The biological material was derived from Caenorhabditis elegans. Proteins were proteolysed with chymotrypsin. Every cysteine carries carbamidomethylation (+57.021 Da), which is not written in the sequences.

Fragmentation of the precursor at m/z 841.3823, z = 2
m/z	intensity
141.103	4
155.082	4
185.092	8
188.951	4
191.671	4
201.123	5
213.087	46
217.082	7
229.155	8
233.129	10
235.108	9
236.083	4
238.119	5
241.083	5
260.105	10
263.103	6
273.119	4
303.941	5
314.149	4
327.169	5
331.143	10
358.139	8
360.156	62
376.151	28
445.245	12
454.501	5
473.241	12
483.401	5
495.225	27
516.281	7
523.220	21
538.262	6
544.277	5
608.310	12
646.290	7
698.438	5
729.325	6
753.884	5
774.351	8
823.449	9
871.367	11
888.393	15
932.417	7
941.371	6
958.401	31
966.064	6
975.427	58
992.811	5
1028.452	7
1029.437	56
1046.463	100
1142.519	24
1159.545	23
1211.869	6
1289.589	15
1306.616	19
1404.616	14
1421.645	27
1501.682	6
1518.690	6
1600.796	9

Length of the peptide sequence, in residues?
It contains 15 residues.

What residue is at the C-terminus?
It is asparagine (N).

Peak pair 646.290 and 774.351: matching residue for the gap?
The interval measures 128.061 and matches glutamine (Q), residue mass 128.059.

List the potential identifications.
YPDFIASNQGDRANN
Confidence: 99%

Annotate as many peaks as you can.
* 185.092 = int PD-CO
* 213.087 = int PD
* 233.129 = a2
* 235.108 = int DF-CO
* 263.103 = int DF
* 273.119 = int ASN
* 358.139 = b3-H2O
* 360.156 = int PDF
* 376.151 = b3
* 473.241 = int PDFI
* 495.225 = a4
* 523.220 = b4
* 544.277 = int PDFIA
* 646.290 = y6
* 774.351 = y7
* 871.367 = y8-NH3
* 888.393 = y8
* 958.401 = y9-NH3
* 975.427 = y9
* 1028.452 = y10-H2O
* 1029.437 = y10-NH3
* 1046.463 = y10
* 1142.519 = y11-NH3
* 1159.545 = y11
* 1289.589 = y12-NH3
* 1306.616 = y12
* 1404.616 = y13-NH3
* 1421.645 = y13
* 1501.682 = y14-NH3
* 1518.690 = y14

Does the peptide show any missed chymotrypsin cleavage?
Yes, 1; the enzyme did not cut after F4.

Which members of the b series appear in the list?
b3 and b4.

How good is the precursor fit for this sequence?
theoretical_mz=841.3819; error=+0.5 ppm.